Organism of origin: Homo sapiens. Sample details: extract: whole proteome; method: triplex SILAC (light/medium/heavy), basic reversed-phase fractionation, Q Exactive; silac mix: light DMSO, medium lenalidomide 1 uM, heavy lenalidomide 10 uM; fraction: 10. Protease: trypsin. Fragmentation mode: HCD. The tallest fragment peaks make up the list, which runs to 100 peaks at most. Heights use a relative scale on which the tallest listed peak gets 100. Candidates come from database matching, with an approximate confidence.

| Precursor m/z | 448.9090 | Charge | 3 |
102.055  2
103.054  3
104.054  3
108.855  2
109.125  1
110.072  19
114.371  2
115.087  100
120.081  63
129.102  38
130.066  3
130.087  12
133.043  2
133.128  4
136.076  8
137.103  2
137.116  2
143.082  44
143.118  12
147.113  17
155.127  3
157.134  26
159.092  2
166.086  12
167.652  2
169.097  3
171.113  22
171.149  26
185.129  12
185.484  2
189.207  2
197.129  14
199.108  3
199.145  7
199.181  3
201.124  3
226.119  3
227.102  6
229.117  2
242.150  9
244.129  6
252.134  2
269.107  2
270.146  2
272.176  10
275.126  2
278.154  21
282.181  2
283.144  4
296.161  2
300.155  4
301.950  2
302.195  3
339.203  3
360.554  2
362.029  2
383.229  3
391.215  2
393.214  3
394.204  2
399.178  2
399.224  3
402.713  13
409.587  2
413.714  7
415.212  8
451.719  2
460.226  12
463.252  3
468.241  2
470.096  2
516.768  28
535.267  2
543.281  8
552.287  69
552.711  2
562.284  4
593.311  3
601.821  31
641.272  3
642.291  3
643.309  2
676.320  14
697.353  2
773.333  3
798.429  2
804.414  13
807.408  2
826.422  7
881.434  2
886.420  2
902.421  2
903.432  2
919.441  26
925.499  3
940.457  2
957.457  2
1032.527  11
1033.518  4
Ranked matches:
  [+43.0058]-VVALDKNFHMK (0.99)
Chemical formula: C60H97N17O16S | Precursor mass error: +2.4 ppm | Matched intensity: 75% | From protein: Zyxin (ZYX, Q15942) | Species: Homo sapiens | Observed mass: 1343.705 Da | Residues whose order the peaks leave open: none
What each peak is:
104.054: Imm-M
110.072: Imm-H
115.087: a1
120.081: Imm-F
129.102: y1-H2O
130.087: y1-NH3
143.082: b1
143.118: internal VA-CO
147.113: y1
157.134: internal AL-CO
171.113: internal VA
185.129: internal AL
201.124: internal LD-CO
229.117: internal LD
242.150: b2
244.129: internal DK
269.107: internal HM
278.154: y2
300.155: internal ALD
394.204: y6-NH3²⁺
399.178: internal NFH
399.224: internal VALD
402.713: y6²⁺
415.212: y3
451.719: y7-NH3²⁺
460.226: y7²⁺
516.768: y8²⁺
543.281: y9-H2O²⁺
552.287: y9²⁺
562.284: y4
593.311: y10-NH3²⁺
601.821: y10²⁺
676.320: y5
804.414: y6
902.421: y7-NH3
903.432: y7-NH3 iso1
919.441: y7
1032.527: y8